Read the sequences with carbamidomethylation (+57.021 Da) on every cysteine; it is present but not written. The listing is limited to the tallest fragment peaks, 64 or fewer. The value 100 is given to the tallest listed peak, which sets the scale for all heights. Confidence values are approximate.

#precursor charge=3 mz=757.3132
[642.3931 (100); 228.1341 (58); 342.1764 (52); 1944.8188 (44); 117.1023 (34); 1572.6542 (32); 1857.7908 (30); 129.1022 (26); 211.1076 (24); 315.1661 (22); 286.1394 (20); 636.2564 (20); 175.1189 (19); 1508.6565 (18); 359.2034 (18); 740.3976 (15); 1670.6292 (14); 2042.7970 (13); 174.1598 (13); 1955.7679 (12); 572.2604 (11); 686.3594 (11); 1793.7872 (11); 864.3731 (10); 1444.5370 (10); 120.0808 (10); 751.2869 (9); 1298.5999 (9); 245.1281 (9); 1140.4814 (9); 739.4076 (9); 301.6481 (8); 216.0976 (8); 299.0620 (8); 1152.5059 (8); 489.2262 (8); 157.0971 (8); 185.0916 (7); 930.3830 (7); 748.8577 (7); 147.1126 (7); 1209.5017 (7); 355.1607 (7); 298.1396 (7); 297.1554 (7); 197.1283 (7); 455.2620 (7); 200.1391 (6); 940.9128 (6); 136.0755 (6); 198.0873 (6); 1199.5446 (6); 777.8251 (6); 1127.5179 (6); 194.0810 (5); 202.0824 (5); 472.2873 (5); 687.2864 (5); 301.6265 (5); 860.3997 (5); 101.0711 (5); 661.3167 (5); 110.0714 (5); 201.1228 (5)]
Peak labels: 101.0711 Q immonium; 110.0714 H immonium; 120.0808 F immonium; 157.0971 SP-CO internal; 175.1189 y1; 185.0916 SP internal; 198.0873 QS-H2O internal; 200.1391 a2; 211.1076 b2-NH3; 216.0976 QS internal; 228.1341 b2; 286.1394 PST internal; 297.1554 b3-H2O; 298.1396 b3-NH3; 315.1661 b3; 489.2262 y4; 572.2604 y5-CH4SO; 636.2564 y5; 687.2864 y6-CH4SO; 751.2869 y6; 864.3731 y7; 1140.4814 y9; 1209.5017 y10-H3PO4; 1444.5370 y11; 1572.6542 y13-H3PO4; 1670.6292 y13; 1857.7908 y16-H3PO4; 1944.8188 y17-H3PO4; 1955.7679 y16; 2042.7970 y17
Assignment: VQSPSTPEHS[Phospho]FEIDM[Oxidation]GPCR 95%
Modified residues: phosphorylation on S10 and oxidation on M15
Monoisotopic mass: 2268.9181 Da
Mass error: -0.1 ppm
Protein's organism: Xenopus laevis
Neutral mass: 2268.918 Da
Order taken from the database: V1-Q2, P4-T6, P7-E8, H9-S10, F11-E12, G16-C18

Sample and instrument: The sample under study is from Xenopus laevis. Sample details: material: calvaria bone (frontoparietal); time: stage NF60 (metamorphic tadpole). Protease used: trypsin. Instrument | Q Exactive HF-X. Note that fragments of known charge are reported as if singly charged.